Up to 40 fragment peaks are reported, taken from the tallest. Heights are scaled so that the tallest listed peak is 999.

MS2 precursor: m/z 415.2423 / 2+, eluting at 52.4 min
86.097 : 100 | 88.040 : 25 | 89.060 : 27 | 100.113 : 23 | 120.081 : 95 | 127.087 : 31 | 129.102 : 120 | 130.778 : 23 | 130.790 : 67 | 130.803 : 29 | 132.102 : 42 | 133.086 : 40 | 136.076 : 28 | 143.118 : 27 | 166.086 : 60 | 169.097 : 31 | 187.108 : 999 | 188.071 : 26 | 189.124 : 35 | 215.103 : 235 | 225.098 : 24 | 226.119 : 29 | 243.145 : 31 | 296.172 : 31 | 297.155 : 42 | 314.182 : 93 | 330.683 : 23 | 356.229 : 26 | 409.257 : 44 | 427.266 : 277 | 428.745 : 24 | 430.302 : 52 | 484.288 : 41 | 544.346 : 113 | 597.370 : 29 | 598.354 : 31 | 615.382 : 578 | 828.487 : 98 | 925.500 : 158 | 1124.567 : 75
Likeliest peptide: DVANKIGI (confidence 99%)
Monoisotopic mass: 828.4705 Da
Intensity explained: 68%
Bonds covered: 5 of 7
Protein: Large ribosomal subunit protein uL23 (RPL23A, P62750)
Neutral mass: 828.470 Da
Residues whose order the peaks leave open: D1-V2, K5-I6
Explained peaks: 132.10 is y1, 189.12 is y2, 430.30 is y4, 544.35 is y5, 615.38 is y6, 215.10 is b2, 598.35 is y6-NH3, 88.04 is a1, 187.11 is a2, 243.15 is int(NK), 314.18 is int(ANK), 356.23 is int(NKI), 427.27 is int(ANKI), 86.10 is imm L/I

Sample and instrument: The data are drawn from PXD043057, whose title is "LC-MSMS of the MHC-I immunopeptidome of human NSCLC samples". Sample source (organism): Homo sapiens. The sample: material: lung tumor tissue; clinical group: non-small cell lung carcinoma; extract: MHC class I immunoprecipitation (W6/32), eluted peptides. Prep note: protease digestion skipped. Data acquired on orbitrap.